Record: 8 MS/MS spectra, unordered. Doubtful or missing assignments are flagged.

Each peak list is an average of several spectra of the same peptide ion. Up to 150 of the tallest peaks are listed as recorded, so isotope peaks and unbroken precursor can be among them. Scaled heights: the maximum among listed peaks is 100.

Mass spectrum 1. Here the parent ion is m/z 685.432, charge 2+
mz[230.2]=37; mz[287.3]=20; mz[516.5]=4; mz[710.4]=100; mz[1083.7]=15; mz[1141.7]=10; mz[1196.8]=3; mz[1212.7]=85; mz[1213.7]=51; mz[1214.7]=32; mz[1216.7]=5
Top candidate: [+229.1629]-GGPGLVVAGGK[+229.1629] (prob. 60%)
Annotated peaks: 287.3 -> b(1), 710.4 -> b(6), 1083.7 -> y(10)

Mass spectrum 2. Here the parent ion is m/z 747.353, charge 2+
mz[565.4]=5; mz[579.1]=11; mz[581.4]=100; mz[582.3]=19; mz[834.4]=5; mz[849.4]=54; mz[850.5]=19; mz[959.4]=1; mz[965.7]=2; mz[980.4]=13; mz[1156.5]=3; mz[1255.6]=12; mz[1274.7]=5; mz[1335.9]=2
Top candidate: [+229.1629]-M[+15.9949]HFHDC[+57.0215]FVR (prob. 90%)
PTMs: a TMT 6/10/11-plex tag on the N-terminus, oxidation on M1 and carbamidomethylation on C6; Explained intensity: 53%; Cleavages seen: 2 of 8
Annotated peaks: 581.4 -> y(4), 582.3 -> y(4) isotope, 980.4 -> y(7)

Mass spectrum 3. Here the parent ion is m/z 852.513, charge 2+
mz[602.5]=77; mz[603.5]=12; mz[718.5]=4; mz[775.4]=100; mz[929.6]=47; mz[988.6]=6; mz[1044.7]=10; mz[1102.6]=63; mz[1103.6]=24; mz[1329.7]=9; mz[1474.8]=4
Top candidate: [+229.1629]-TDLTDLVDLIK[+229.1629] (prob. 90%)
PTMs: a TMT 6/10/11-plex tag on the N-terminus and a TMT 6/10/11-plex tag on K11; Explained intensity: 93%; Cleavages seen: 3 of 10
Annotated peaks: 602.5 -> y(3), 603.5 -> y(3) isotope, 775.4 -> b(5), 929.6 -> y(6), 1044.7 -> y(7), 1102.6 -> b(8), 1103.6 -> b(8) isotope

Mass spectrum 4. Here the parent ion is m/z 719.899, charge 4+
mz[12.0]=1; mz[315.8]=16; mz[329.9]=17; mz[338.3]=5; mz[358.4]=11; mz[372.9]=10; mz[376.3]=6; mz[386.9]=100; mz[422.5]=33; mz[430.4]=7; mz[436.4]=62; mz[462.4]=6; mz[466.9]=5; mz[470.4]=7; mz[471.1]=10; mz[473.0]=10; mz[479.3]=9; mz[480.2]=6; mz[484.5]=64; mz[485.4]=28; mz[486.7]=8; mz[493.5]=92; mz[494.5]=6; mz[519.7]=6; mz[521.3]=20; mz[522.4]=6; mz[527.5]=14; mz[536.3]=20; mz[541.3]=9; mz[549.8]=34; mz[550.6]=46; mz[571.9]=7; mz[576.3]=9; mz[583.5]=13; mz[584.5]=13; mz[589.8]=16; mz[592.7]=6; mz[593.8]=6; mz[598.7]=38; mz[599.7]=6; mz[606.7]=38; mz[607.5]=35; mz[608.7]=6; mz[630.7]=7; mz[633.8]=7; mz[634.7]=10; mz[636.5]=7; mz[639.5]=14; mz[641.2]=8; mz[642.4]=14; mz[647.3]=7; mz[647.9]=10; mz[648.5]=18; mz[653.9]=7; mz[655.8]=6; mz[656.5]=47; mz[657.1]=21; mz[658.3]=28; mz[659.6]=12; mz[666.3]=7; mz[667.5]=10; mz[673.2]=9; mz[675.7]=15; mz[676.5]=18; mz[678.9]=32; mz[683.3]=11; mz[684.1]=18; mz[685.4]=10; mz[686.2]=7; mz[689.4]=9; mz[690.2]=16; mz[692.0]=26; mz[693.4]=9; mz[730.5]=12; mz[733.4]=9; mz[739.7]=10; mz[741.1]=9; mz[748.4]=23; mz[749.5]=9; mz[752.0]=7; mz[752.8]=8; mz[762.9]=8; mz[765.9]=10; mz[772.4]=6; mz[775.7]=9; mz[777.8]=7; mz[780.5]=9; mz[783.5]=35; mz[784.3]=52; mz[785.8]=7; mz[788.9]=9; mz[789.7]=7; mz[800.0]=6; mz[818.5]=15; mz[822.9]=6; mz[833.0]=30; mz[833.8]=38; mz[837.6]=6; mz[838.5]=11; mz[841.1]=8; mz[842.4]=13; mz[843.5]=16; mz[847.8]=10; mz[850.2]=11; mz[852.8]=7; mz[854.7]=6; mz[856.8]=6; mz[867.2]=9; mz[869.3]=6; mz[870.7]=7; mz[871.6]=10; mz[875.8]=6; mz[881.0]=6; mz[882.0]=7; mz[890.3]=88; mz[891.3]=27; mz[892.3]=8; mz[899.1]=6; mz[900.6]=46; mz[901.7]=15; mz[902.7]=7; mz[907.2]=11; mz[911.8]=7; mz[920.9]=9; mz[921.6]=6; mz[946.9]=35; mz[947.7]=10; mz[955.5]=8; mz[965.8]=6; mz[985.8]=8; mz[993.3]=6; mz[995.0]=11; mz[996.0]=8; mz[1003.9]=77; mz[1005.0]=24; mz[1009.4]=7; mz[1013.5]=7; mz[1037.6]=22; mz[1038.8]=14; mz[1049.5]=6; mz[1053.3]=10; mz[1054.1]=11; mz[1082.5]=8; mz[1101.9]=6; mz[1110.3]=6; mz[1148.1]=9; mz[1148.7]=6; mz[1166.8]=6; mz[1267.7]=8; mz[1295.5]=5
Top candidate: [+229.1629]-QYHNVNINVAVQTEHGLFVPVIR (prob. 99%)
PTMs: a TMT 6/10/11-plex tag on the N-terminus; Explained intensity: 50%; Cleavages seen: 18 of 22
Annotated peaks: 329.9 -> b(3) 2+, 358.4 -> b(1), 386.9 -> b(4) 2+, 422.5 -> y(7) 2+, 436.4 -> b(5) 2+, 484.5 -> y(4), 485.4 -> y(4) isotope, 493.5 -> b(6) 2+ or a(2), 521.3 -> b(2), 522.4 -> b(2) isotope, 549.8 -> b(7) 2+, 583.5 -> y(5), 606.7 -> b(8) 2+, 634.7 -> y(11) 2+, 641.2 -> b(3)-NH3, 656.5 -> b(9) 2+, 658.3 -> b(3), 678.9 -> b(16) 3+, 692.0 -> b(10) 2+, 730.5 -> y(6), 748.4 -> y(13) 2+, 772.4 -> b(4), 783.5 -> y(14) 2+, 833.0 -> y(15) 2+, 843.5 -> y(7), 871.6 -> b(5), 890.3 -> y(16) 2+, 900.6 -> y(8), 901.7 -> y(8) isotope, 920.9 -> b(14) 2+, 946.9 -> y(17) 2+, 1003.9 -> y(18) 2+, 1037.6 -> y(9), 1038.8 -> y(9) isotope, 1053.3 -> y(19) 2+, 1110.3 -> y(20) 2+, 1148.1 -> b(18) 2+, 1148.7 -> y(10)-H2O, 1166.8 -> y(10), 1267.7 -> y(11)

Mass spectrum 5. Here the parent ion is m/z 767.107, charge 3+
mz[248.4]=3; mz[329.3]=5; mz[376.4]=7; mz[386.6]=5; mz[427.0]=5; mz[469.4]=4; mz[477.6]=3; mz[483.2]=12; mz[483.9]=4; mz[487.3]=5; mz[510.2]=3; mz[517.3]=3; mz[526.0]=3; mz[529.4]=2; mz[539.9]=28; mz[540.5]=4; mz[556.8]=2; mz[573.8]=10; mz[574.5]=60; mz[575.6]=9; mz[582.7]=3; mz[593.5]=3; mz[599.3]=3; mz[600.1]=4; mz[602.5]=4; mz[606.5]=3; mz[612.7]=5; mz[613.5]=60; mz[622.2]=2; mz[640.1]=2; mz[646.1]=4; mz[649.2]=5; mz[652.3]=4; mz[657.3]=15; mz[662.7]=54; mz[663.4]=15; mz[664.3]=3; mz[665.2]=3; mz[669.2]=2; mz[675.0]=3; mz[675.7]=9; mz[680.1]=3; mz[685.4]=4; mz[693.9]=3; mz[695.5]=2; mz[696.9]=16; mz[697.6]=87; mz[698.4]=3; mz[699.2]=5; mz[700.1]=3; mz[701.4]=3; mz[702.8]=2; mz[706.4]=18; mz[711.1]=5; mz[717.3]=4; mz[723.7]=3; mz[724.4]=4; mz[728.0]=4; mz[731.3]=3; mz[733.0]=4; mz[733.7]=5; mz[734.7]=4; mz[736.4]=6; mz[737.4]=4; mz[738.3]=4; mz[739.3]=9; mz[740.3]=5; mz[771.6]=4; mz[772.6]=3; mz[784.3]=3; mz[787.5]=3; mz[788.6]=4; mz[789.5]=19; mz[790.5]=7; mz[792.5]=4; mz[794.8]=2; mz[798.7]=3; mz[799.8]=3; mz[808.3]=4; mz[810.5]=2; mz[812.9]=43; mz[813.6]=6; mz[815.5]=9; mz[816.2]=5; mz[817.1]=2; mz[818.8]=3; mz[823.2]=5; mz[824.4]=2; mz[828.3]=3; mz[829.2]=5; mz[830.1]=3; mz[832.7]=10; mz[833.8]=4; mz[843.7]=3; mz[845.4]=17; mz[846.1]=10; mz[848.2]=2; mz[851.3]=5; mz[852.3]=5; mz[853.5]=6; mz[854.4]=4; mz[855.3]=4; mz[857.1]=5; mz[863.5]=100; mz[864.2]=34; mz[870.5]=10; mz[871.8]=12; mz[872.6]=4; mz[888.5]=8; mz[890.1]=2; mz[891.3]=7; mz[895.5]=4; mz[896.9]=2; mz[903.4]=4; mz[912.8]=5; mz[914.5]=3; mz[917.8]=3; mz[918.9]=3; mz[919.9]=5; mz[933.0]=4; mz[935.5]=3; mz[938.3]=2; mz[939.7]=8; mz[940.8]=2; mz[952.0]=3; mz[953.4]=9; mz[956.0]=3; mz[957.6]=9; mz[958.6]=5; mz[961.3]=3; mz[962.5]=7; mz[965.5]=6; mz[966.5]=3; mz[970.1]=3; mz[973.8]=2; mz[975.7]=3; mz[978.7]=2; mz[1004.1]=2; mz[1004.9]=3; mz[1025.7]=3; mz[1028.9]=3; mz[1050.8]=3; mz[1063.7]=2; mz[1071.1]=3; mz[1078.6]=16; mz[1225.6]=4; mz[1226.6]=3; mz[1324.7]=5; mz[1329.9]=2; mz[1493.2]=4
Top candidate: [+229.1629]-HVAEADIIFVSVNTPTK[+229.1629] (prob. 99%)
PTMs: a TMT 6/10/11-plex tag on the N-terminus and a TMT 6/10/11-plex tag on K17; Explained intensity: 49%; Cleavages seen: 9 of 16
Annotated peaks: 376.4 -> y(1), 483.2 -> b(7) 2+, 539.9 -> b(8) 2+, 574.5 -> y(3), 575.6 -> y(3) isotope, 613.5 -> b(9) 2+, 662.7 -> b(10) 2+, 675.7 -> y(4), 697.6 -> b(11)-H2O 2+, 706.4 -> b(11) 2+, 789.5 -> y(5), 790.5 -> y(5) isotope, 812.9 -> b(13) 2+, 863.5 -> b(14) 2+, 870.5 -> y(6)-H2O, 957.6 -> y(7)-H2O, 958.6 -> y(7)-H2O isotope, 965.5 -> b(7), 966.5 -> b(7) isotope, 975.7 -> y(7), 1078.6 -> b(8), 1324.7 -> b(10)

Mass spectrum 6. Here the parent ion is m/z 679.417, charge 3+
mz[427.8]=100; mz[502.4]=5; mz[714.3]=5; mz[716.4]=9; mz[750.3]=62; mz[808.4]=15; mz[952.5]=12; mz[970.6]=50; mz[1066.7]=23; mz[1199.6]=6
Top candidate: [+229.1629]-K[+229.1629]GPLIVYGTEGSK[+229.1629] (prob. 90%)
PTMs: a TMT 6/10/11-plex tag on the N-terminus, a TMT 6/10/11-plex tag on K1 and a TMT 6/10/11-plex tag on K13; Explained intensity: 91%; Cleavages seen: 3 of 12
Annotated peaks: 427.8 -> b(4) 2+, 502.4 -> y(3)-H2O, 716.4 -> y(12)-H2O 2+, 750.3 -> y(5), 952.5 -> y(7)-H2O, 970.6 -> y(7), 1066.7 -> b(6)

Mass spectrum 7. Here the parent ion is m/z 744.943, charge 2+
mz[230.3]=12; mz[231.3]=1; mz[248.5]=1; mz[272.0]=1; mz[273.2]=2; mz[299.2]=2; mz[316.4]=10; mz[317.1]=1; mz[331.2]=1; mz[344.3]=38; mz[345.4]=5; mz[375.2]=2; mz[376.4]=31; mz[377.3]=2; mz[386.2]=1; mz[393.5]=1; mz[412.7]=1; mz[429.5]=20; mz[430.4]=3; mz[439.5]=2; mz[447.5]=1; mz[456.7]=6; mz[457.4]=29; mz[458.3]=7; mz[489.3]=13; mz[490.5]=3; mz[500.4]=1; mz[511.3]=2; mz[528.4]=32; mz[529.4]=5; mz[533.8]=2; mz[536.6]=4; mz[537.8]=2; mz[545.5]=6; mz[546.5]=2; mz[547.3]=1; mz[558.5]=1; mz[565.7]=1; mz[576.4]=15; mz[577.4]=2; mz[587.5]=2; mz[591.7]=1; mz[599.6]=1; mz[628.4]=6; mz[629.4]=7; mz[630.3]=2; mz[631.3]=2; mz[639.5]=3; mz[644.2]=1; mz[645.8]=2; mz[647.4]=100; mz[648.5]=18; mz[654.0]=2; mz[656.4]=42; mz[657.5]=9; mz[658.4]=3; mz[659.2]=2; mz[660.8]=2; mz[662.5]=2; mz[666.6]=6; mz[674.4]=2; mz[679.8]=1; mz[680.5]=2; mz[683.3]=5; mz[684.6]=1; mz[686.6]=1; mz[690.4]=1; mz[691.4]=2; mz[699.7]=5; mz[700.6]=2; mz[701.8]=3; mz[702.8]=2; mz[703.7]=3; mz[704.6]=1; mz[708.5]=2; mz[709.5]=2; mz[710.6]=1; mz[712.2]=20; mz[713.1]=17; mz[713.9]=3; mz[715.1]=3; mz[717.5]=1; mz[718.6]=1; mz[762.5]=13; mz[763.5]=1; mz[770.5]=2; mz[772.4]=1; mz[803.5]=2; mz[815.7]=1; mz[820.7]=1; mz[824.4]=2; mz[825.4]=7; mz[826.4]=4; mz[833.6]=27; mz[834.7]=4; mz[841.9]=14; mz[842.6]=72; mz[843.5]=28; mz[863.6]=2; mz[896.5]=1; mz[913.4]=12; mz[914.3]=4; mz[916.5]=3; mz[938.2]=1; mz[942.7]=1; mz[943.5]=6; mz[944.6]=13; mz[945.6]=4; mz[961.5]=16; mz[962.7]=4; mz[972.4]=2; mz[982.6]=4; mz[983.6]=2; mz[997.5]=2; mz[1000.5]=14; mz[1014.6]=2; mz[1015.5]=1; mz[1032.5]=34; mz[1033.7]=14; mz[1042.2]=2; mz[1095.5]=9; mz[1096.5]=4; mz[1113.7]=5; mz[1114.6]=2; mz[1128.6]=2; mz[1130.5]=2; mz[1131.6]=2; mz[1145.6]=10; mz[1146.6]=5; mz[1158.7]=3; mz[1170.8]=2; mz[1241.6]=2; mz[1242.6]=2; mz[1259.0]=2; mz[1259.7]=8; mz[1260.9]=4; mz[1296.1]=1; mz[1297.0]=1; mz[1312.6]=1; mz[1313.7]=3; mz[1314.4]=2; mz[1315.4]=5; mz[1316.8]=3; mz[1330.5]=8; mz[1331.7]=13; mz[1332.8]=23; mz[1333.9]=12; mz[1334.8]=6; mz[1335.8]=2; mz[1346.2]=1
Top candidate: [+229.1629]-NIAQADASLK[+229.1629] (prob. 99%)
PTMs: a TMT 6/10/11-plex tag on the N-terminus and a TMT 6/10/11-plex tag on K10; Explained intensity: 64%; Cleavages seen: 9 of 9
Annotated peaks: 316.4 -> a(1), 344.3 -> b(1), 376.4 -> y(1), 377.3 -> y(1) isotope, 457.4 -> b(2), 458.3 -> b(2) isotope, 489.3 -> y(2), 490.5 -> y(2) isotope, 528.4 -> b(3), 529.4 -> b(3) isotope, 576.4 -> y(3), 577.4 -> y(3) isotope, 628.4 -> a(4), 629.4 -> y(4)-H2O, 639.5 -> b(4)-NH3, 647.4 -> y(4), 648.5 -> y(4) isotope, 656.4 -> b(4), 657.5 -> b(4) isotope, 709.5 -> b(5)-H2O, 710.6 -> b(5)-H2O isotope, 762.5 -> y(5), 763.5 -> y(5) isotope, 824.4 -> b(6)-H2O, 825.4 -> b(6)-NH3, 826.4 -> b(6)-NH3 isotope, 833.6 -> y(6), 834.7 -> y(6) isotope, 842.6 -> b(6), 843.5 -> b(6) isotope, 913.4 -> b(7), 914.3 -> b(7) isotope, 943.5 -> y(7)-H2O, 944.6 -> y(7)-NH3, 945.6 -> y(7)-NH3 isotope, 961.5 -> y(7), 982.6 -> b(8)-H2O, 1000.5 -> b(8), 1032.5 -> y(8), 1113.7 -> b(9), 1114.6 -> b(9) isotope, 1145.6 -> y(9), 1146.6 -> y(9) isotope

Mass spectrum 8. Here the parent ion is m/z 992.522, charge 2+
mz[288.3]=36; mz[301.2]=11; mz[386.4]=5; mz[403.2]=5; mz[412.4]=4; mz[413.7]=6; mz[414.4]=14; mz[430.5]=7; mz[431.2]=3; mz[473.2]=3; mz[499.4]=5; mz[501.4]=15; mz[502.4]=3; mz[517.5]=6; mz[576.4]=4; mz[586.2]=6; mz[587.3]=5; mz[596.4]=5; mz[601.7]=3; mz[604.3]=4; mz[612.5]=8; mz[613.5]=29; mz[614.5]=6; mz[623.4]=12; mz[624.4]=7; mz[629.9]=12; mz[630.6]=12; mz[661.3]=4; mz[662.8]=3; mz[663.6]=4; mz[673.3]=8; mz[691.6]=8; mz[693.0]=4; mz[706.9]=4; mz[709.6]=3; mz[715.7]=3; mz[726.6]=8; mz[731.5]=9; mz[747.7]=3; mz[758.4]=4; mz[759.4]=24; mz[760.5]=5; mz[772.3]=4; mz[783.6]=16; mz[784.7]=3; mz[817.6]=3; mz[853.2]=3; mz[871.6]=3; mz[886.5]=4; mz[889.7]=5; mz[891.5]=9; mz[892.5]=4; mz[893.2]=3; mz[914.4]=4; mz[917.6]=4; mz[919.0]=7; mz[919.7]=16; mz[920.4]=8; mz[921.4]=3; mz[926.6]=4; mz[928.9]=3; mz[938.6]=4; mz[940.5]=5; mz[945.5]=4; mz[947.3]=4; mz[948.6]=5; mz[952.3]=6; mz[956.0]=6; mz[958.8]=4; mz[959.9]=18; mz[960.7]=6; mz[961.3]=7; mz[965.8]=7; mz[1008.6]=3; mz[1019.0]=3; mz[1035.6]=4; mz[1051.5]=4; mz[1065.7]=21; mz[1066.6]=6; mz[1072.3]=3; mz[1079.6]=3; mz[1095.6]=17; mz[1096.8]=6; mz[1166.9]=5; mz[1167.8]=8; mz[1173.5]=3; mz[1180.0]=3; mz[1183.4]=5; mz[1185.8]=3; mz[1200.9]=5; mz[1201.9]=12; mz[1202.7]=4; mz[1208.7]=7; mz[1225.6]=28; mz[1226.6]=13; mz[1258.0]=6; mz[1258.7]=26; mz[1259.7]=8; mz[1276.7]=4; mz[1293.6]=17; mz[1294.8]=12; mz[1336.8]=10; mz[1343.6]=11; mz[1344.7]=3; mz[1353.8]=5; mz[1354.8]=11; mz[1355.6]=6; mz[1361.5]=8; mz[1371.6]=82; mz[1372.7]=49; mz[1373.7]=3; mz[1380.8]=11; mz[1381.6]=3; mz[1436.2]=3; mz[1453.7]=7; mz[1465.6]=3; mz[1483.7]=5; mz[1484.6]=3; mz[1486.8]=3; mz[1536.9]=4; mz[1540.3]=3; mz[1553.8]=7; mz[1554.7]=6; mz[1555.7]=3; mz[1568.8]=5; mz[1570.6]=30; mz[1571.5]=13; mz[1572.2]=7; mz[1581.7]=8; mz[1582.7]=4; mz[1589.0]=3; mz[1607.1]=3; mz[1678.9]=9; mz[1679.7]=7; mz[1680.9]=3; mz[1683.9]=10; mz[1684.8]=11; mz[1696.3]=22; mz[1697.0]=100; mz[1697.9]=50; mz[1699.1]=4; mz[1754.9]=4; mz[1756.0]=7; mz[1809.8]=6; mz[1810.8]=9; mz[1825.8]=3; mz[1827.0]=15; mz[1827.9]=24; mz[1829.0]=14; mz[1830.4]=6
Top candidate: [+229.1629]-AISEEC[+57.0215]GPQGLPIDLR (prob. 99%)
PTMs: a TMT 6/10/11-plex tag on the N-terminus and carbamidomethylation on C6; Explained intensity: 51%; Cleavages seen: 12 of 15
Annotated peaks: 288.3 -> y(2), 301.2 -> b(1), 403.2 -> y(3), 414.4 -> b(2), 499.4 -> y(4)-NH3, 501.4 -> b(3), 502.4 -> b(3) isotope, 596.4 -> y(5)-NH3, 612.5 -> b(4)-H2O, 613.5 -> y(5), 614.5 -> y(5) isotope, 630.6 -> b(4), 709.6 -> y(6)-NH3, 726.6 -> y(6), 731.5 -> a(5), 759.4 -> b(5), 760.5 -> b(5) isotope, 783.6 -> y(7), 784.7 -> y(7) isotope, 891.5 -> a(6), 919.7 -> b(6), 948.6 -> a(7), 1008.6 -> y(9), 1065.7 -> y(10), 1066.6 -> y(10) isotope, 1208.7 -> y(11)-NH3, 1225.6 -> y(11), 1226.6 -> y(11) isotope, 1258.7 -> b(10), 1259.7 -> b(10) isotope, 1336.8 -> y(12)-H2O, 1353.8 -> b(11)-H2O, 1354.8 -> y(12), 1371.6 -> b(11), 1372.7 -> b(11) isotope, 1678.9 -> b(14)-H2O, 1683.9 -> y(15), 1684.8 -> y(15) isotope, 1697.0 -> b(14), 1697.9 -> b(14) isotope

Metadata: Species of origin: Zea mays. Fragmentation | CID. Fragment m/z values are accurate only to about 0.5.